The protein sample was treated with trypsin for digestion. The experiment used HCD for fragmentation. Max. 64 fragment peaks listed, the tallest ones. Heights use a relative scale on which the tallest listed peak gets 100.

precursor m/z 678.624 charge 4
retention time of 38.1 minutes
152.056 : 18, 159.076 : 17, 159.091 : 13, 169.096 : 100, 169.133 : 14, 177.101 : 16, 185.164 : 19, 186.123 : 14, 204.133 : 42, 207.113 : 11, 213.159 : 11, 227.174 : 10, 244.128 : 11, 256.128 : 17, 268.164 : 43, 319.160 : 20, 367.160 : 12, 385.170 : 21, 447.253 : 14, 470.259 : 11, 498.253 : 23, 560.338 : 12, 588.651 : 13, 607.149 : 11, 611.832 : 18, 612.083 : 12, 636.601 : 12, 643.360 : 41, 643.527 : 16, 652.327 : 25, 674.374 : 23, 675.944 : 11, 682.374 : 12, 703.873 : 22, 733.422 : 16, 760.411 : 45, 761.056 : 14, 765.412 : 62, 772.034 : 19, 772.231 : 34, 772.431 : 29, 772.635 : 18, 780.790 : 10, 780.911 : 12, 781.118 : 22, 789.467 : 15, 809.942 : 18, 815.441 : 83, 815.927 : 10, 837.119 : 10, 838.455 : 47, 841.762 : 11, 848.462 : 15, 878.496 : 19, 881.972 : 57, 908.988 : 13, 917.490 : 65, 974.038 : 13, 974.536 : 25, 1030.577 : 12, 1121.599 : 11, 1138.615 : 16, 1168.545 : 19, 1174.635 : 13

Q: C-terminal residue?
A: Residue: lysine (K).

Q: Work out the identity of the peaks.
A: 204.133: y2 +GK, 319.160: y3 +D, 447.253: y4 +K, 560.338: y5 +L, 703.873: y12++, 760.411: y13++ +L, 809.942: y14++ +V, 838.455: y15++ +G, 881.972: y16++ +S, 917.490: y17++ +A, 974.038: y18++ +L, 1030.577: y19++ +L, 1138.615: y21++ +SE, 815.441: y23+++ +PA, 611.832: y23++++, 848.462: y24+++ +V, 636.601: y24++++, 169.096: b2 +AP, 268.164: b3 +V, 652.327: b7, 765.412: b8 +L, 878.496: b9 +L, 186.123: y2-H2O, 1174.635: b13-H2O, 159.076: int. AS, 185.164: int. VL-CO, 213.159: int. VL, 227.174: int. LL, 244.128: int. KD, 256.128: int. PAS, 385.170: int. PASE, 498.253: int. PASEL, 612.083: y23++++ isotope, 974.536: y18++ isotope

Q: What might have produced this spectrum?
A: APVPASELLASGVLSRAQFEQLKDGK
Match probability: 0.99
Not ruled out: -